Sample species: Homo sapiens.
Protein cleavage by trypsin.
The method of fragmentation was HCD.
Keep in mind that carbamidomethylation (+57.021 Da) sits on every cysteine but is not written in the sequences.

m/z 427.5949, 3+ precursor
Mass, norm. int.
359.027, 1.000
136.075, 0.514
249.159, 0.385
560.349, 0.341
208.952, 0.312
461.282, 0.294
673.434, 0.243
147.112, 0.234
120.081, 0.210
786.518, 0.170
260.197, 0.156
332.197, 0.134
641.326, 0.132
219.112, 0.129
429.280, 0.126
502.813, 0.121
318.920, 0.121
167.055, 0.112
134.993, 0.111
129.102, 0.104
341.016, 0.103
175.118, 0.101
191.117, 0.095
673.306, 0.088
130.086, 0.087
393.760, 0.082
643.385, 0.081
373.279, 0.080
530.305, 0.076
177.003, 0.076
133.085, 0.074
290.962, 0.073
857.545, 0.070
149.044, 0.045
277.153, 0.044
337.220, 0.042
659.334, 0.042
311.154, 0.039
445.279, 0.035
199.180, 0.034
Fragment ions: 120.08 immonium F, 136.08 immonium Y, 175.12 y1, 191.12 int(FA-CO), 219.11 int(FA), 249.16 a2, 277.15 b2, 332.20 int(LFA), 337.22 y6^2, 393.76 y7^2, 429.28 y8^2, 445.28 int(LFAL), 461.28 y4, 502.81 y9^2, 560.35 y5, 673.43 y6, 786.52 y7, 857.55 y8
Top hit: YLFALLVGTKR, 0.99
Molecular formula: C62H101N15O14
Monoisotopic mass: 1279.7652 Da
Mass error: -1.8 ppm
Bond coverage: 7 of 10
Protein: Ubiquitin carboxyl-terminal hydrolase 25 (USP25, Q9UHP3)
Location: 227-237
Organism: Homo sapiens